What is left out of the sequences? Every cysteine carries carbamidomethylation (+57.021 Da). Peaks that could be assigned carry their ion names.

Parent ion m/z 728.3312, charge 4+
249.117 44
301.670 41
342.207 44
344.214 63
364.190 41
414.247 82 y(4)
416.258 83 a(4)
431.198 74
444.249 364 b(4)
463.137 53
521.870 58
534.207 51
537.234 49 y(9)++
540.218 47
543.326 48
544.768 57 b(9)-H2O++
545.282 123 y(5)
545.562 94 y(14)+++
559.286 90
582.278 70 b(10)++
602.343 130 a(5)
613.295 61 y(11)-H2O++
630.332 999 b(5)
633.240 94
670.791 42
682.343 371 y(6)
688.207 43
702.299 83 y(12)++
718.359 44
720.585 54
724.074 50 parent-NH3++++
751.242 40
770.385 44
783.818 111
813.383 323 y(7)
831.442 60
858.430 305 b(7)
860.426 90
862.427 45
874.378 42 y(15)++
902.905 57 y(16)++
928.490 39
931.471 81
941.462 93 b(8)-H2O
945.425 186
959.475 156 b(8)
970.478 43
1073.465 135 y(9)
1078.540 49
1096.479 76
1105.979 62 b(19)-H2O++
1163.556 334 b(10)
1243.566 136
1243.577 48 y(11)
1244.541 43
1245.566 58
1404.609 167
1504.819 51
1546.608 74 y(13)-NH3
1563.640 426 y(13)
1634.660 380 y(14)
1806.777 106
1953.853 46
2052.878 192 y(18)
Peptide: RSSLWPMTFGLACCAVEMMHMAAPR
How sure: 0.99
Modified residues: only the fixed ones; Formula: C124H196N36O33S6; Error: -4.6 ppm; Explained intensity: 69%; Bonds covered: 15 of 24; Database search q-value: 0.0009; Protein match: NADH dehydrogenase [ubiquinone] iron-sulfur protein 7, mitochondrial (Ndufs7, Q9DC70); Location: 87-111; Measured neutral mass: 2909.296 Da; Residues whose order the peaks leave open: R1-L4, P6-M7, A15-V16, E17-M18, A22-R25

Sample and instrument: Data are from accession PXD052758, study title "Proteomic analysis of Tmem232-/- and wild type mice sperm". Sample: Mus musculus. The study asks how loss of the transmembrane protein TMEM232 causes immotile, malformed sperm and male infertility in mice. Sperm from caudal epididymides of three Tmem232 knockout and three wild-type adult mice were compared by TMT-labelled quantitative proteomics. Sample conditions: material: sperm from caudal epididymis; time: 8 weeks old; multiplexed genotypes: Tmem232 knockout and wild type. The proteins underwent trypsin digestion. Mass spectrometer: timsTOF Pro. Fragments with a clear isotope pattern were recalculated as singly charged ions.